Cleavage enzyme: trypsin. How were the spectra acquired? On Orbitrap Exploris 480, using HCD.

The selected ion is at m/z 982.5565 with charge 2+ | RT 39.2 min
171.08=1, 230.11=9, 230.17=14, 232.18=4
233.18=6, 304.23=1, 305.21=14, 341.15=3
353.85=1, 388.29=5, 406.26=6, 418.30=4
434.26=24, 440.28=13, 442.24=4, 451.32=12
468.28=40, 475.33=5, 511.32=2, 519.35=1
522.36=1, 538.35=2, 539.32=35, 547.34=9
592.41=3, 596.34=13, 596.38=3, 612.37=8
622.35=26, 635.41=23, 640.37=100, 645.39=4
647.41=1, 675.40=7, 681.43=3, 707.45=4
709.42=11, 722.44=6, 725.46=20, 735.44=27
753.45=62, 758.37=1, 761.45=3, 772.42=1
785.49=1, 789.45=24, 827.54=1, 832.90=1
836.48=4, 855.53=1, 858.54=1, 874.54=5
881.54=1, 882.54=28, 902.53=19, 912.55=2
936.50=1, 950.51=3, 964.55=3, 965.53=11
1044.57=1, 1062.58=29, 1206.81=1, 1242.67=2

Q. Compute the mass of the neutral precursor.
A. 1963.098 Da, obtained as 2 × (m/z − 1.00728).

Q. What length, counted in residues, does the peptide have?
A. A total of 12 residues.

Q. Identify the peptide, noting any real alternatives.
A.
#1 [TMTpro]-EIQNLPENSPSK[TMTpro] (confident)

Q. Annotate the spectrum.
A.
* 451.32 = y1 +K[TMTpro]
* 538.35 = y2 +S
* 635.41 = y3 +P
* 722.44 = y4 +S
* 836.48 = y5 +N
* 965.53 = y6 +E
* 1062.58 = y7 +P
* 434.26 = b1 +[TMTpro]-E
* 547.34 = b2 +I
* 675.40 = b3 +Q
* 789.45 = b4 +N
* 902.53 = b5 +L
* 1242.67 = b8 +PEN
* 1044.57 = y7-H2O
* 772.42 = b4-NH3
* 406.26 = a1
* 519.35 = a2
* 647.41 = a3
* 761.45 = a4
* 874.54 = a5
* 341.15 = internal PEN
* 305.21 = intact tag

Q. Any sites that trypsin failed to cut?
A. No site was missed.

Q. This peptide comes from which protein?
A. ERO1-like protein beta (Ero1b, Q8R2E9), residues 419 to 430.

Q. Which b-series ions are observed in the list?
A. b1, b2, b3, b4, b5 and b8.

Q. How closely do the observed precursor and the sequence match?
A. Theoretical m/z = 982.5509, thus error = +5.7 ppm.